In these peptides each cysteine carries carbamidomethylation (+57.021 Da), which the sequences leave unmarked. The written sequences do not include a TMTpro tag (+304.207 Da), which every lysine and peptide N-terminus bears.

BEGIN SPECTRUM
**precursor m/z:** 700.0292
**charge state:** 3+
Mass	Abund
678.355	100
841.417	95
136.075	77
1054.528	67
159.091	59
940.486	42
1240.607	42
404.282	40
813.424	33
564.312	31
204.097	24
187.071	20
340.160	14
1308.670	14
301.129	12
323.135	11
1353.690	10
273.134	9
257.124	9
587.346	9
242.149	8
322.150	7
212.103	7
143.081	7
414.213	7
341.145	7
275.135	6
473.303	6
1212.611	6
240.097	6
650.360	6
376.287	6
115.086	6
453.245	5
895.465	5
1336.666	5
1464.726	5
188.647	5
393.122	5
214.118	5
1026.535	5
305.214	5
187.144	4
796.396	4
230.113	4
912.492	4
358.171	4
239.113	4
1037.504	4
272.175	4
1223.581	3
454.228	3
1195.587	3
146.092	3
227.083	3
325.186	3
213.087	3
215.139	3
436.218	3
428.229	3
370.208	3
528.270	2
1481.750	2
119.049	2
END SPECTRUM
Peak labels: y2+ +AN 204.097; y3+ +A 275.135; b1+ +V 404.282; b2+ +C 564.312; b3+ +N 678.355; b4+ +Y 841.417; b5+ +V 940.486; b6+ +N 1054.528; b7+ +W 1240.607; b8+ +I 1353.690; b9+ +Q 1481.750; y2-NH3+ 187.071; y3-H2O+ 257.124; y4-H2O+ 370.208; y9-H2O+ 1026.535; b6-NH3+ 1037.504; b7-NH3+ 1223.581; b8-NH3+ 1336.666; b9-NH3+ 1464.726; a1+ 376.287; a3+ 650.360; a4+ 813.424; a5+ 912.492; a7+ 1212.611; internal AA-CO 115.086; internal AA 143.081; internal TI-CO 187.144; internal QT-H2O 212.103; internal VN 214.118; internal TI 215.139; internal QT 230.113; internal IQ 242.149; internal NW-CO 273.134; internal NW 301.129; internal QQT-H2O 340.160; internal QQT 358.171; internal NWI 414.213; internal WIQ 428.229; imm(Y) 136.075; imm(W) 159.091; cleaved tag 305.214
Suggested sequence: VCNYVNWIQQTIAAN, near certain
Molecular formula: C87[13C]7H145N23[15N]2O27S
Calculated mass: 2097.0638 Da
Bonds covered: 11 of 14
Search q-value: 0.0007

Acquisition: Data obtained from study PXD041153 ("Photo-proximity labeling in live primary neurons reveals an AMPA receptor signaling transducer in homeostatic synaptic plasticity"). Species of origin: Rattus norvegicus. Digestion was done with trypsin. Spectra from Orbitrap Exploris 480. Fragments with a clear isotope pattern were recalculated as singly charged ions.